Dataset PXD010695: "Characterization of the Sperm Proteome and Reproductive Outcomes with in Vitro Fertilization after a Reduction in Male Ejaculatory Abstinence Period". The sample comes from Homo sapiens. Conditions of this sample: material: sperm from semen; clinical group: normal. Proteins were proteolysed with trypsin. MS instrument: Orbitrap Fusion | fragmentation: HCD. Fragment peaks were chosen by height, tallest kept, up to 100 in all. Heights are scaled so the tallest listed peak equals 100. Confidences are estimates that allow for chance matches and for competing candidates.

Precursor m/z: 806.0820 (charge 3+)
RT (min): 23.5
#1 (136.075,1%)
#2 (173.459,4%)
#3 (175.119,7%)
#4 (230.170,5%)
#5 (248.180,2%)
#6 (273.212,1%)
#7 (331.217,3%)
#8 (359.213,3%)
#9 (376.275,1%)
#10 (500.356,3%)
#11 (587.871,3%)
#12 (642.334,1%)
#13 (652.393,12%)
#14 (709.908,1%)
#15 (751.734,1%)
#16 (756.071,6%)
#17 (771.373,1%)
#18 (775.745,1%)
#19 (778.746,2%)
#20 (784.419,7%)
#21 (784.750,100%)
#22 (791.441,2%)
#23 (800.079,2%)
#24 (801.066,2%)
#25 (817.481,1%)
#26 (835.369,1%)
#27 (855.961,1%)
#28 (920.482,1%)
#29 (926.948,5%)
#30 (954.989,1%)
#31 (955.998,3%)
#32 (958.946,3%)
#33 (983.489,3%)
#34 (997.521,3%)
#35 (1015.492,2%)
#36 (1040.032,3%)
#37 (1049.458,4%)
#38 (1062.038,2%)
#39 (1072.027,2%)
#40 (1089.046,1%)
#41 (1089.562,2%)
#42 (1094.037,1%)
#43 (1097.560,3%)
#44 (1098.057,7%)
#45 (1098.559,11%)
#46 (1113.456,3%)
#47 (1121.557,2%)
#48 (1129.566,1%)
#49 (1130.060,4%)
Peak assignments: {"parent-CH4SO+++": 784.750, "y9++": 652.393, "y1+": 175.119, "tag ion": 230.170, "b7-CH4SO+": 1049.458, "a1+": 331.217, "b1+": 359.213, "y4+": 500.356, "y8++": 587.871, "y14++": 955.998, "b7+": 1113.456, "b12++": 958.946, "b14++": 1072.027, "y11++": 791.441, "parent-H2O+++": 800.079, "b15++": 1121.557, "b13++": 1015.492, "y12++": 855.961, "b5+": 835.369, "y7+": 817.481, "b5-CH4SO+": 771.373, "y13++": 920.482, "b4-CH4SO+": 642.334, "y10++": 709.908, "Imm-Y": 136.075}
Ranked matches:
1. (+229.16)-EM(+15.99)AEEYDEK(+229.16)TSELLVR: 99%
Monoisotopic mass: 2415.2245 Da; Explained intensity: 69%; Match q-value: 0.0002; From protein: Protein DPCD (DPCD, Q9BVM2); Location: 35-50; Observed mass: 2415.224 Da; Order not fixed by the main ion series: T10-E12